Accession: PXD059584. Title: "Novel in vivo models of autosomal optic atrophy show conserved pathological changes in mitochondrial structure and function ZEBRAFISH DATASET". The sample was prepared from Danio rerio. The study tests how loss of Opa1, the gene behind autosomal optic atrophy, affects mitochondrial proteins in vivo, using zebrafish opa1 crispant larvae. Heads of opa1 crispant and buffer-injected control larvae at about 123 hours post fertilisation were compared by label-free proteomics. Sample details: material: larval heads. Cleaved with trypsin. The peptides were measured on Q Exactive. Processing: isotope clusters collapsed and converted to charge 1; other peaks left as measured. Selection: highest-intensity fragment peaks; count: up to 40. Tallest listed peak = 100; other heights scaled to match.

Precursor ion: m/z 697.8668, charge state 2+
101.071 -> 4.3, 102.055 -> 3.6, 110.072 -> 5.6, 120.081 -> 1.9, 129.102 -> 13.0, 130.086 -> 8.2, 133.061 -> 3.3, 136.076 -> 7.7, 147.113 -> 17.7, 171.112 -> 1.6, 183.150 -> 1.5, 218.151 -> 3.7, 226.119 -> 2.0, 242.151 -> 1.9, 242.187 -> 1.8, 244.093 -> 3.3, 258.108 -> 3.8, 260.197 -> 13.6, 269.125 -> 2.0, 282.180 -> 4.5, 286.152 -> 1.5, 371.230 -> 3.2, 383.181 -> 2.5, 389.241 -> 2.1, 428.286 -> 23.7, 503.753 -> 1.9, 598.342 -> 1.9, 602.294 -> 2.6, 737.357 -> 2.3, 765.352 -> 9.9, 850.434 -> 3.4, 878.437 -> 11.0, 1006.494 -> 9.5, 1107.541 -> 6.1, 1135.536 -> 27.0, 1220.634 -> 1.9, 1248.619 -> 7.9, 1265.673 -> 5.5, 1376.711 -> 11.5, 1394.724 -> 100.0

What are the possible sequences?
#1 ERSTQYLQELK (confidence 99%)

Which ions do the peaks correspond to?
{"imm Q": 101.07, "a1": 102.06, "y1-H2O": 129.10, "y1-NH3": 130.09, "imm Y": 136.08, "y1": 147.11, "internal LQ": 242.15, "y2-H2O": 242.19, "internal QE": 258.11, "y2": 260.20, "b2-NH3": 269.13, "b2": 286.15, "y3-H2O": 371.23, "b6 2+": 383.18, "y3": 389.24, "b8 2+": 503.75, "b5": 602.29, "a6": 737.36, "b6": 765.35, "b7": 878.44, "b8": 1006.49, "a9": 1107.54, "b9": 1135.54, "a10": 1220.63, "b10": 1248.62, "y10": 1265.67, "precursor": 1394.72}

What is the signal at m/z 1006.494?
m/z 1006.494, ion b8, the first 8 residues (ERSTQYLQ), charge 1+.

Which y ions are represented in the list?
y1, y2, y3 and y10.